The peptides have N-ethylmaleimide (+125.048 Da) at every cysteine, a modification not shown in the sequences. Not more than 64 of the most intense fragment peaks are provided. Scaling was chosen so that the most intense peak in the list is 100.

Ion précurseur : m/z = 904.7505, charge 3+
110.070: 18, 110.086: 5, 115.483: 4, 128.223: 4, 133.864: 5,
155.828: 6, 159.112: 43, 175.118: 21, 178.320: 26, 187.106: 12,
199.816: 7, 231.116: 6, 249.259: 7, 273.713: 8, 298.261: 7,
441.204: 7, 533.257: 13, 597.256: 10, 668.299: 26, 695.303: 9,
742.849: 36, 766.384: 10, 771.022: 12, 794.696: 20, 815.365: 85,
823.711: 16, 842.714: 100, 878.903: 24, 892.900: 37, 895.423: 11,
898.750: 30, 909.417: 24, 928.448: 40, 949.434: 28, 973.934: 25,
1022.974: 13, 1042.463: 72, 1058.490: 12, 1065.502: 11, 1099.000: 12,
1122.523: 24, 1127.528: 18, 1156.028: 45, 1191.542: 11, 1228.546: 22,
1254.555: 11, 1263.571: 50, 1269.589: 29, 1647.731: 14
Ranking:
* SVGSAGGLHEFADSQFGHIFAYGSDR [99%]
Modified residues: none | Chemical formula: C120H170N34O39 | Matched intensity: 86% | Cleavages seen: 18 of 25 | Observed mass: 2711.230 Da | Peptide ends: one end was not made by the enzyme
Marked peaks:
| m/z | ion |
|---|---|
| 175.118 | y1 +R |
| 597.256 | y5 |
| 668.299 | y6 +A |
| 815.365 | y7 +F |
| 928.448 | y8 +I |
| 1065.502 | y9 +H |
| 533.257 | y9++ |
| 1122.523 | y10 +G |
| 1269.589 | y11 +F |
| 742.849 | y13++ +SQ |
| 909.417 | y16++ +FAD |
| 973.934 | y17++ +E |
| 1042.463 | y18++ +H |
| 1099.000 | y19++ +L |
| 1127.528 | y20++ +G |
| 1156.028 | y21++ +G |
| 1191.542 | y22++ +A |
| 823.711 | y23+++ +S |
| 1263.571 | y24++ +G |
| 842.714 | y24+++ |
| 187.106 | b2 +SV |
| 766.384 | b9 |
| 895.423 | b10 +E |
| 1228.546 | b13 +FAD |
| 1647.731 | b17 |
| 892.900 | b18++ +H |
| 949.434 | b19++ +I |
| 1022.974 | b20++ +F |
| 1058.490 | b21++ +A |
| 1254.555 | y24-H2O++ |
| 441.204 | b6-H2O |
| 159.112 | a2 |
| 898.750 | p-H2O+++ |
| 110.070 | H immonium |

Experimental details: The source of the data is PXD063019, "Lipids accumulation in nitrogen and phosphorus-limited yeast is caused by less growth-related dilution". Species in the dataset: Yarrowia lipolytica and Rhodotorula toruloides. Digested with trypsin. Spectra were acquired by HCD fragmentation.